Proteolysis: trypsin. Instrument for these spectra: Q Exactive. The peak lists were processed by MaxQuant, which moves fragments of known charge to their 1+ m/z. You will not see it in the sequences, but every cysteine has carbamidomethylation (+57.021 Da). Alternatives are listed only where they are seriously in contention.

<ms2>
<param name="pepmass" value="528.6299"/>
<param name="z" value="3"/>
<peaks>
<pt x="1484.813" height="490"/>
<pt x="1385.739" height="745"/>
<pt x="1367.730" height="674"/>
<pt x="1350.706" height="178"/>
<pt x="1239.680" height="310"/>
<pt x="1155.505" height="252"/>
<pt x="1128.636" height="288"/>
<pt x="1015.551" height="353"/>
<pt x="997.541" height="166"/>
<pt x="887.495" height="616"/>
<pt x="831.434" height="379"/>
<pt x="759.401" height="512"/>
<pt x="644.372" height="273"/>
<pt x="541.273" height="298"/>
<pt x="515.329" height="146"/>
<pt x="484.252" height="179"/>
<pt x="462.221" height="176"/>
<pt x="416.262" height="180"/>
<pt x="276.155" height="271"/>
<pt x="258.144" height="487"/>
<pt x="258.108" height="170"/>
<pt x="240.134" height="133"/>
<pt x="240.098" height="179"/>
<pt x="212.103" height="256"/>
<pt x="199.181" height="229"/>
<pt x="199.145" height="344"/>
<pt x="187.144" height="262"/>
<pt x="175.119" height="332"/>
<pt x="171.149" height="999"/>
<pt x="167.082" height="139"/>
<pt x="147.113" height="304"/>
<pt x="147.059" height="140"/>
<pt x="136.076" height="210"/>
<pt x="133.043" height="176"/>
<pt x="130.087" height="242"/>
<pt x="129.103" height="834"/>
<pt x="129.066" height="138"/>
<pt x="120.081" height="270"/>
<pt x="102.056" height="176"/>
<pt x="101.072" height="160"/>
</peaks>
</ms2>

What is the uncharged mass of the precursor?
1582.868 Da, found by subtracting 1.00728 from the m/z and multiplying the difference by 3.

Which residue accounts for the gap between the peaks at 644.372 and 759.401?
A difference of 115.029 is observed; it matches aspartate (D), residue mass 115.027.

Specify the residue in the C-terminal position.
That is arginine (R).

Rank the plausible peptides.
VVEQLQKDEVQLR, probability 99%

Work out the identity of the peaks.
101.072: Q immonium; 102.056: E immonium; 171.149: a2; 175.119: y1; 199.145: b2; 240.098: internal EQ-H2O; 258.108: internal EQ; 416.262: y3; 515.329: y4; 644.372: y5; 759.401: y6; 887.495: y7; 997.541: y8-H2O; 1015.551: y8; 1128.636: y9; 1239.680: y10-NH3; 1367.730: y11-H2O; 1385.739: y11; 1484.813: y12

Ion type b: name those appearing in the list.
b2.